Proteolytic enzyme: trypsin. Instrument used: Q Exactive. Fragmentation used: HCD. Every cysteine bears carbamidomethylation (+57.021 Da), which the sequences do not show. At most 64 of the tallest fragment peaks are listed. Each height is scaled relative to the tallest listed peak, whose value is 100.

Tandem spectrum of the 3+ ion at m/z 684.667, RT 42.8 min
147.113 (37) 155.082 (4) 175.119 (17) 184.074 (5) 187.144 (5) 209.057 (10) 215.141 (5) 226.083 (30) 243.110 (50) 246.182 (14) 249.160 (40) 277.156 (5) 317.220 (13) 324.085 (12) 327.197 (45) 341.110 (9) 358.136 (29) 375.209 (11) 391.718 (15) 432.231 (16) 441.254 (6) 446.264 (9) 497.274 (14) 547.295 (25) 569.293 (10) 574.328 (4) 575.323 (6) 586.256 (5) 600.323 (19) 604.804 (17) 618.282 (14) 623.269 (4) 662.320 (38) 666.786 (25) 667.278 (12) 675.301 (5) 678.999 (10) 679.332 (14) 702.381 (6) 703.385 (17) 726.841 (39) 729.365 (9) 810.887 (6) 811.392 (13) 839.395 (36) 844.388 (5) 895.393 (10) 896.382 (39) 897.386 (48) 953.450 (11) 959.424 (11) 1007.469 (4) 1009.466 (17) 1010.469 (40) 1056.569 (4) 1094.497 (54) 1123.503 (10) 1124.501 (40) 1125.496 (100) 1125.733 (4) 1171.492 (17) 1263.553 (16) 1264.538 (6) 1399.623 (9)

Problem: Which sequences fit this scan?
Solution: RKRPDEVPDDDEPAGPMK 0.99

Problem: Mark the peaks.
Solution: 147.11 = y1; 327.20 = b5^2; 375.21 = y3; 391.72 = b6^2; 432.23 = y4; 441.25 = b7^2; 547.30 = b9^2; 586.26 = y11^2; 600.32 = y6; 604.80 = b10^2; 662.32 = b11^2; 679.00 = precursor-NH3^3; 679.33 = precursor-NH3^3 iso1; 726.84 = b12^2; 729.37 = y7; 810.89 = b14^2; 839.40 = b15^2; 844.39 = y8; 953.45 = b17^2; 959.42 = y9; 1171.49 = y11; 1399.62 = y13

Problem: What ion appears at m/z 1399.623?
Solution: The ion observed at m/z 1399.623 is y13. It represents the last 13 residues (EVPDDDEPAGPMK), charge 1+.

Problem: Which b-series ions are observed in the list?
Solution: b5, b6, b7, b9, b10, b11, b12, b14, b15 and b17.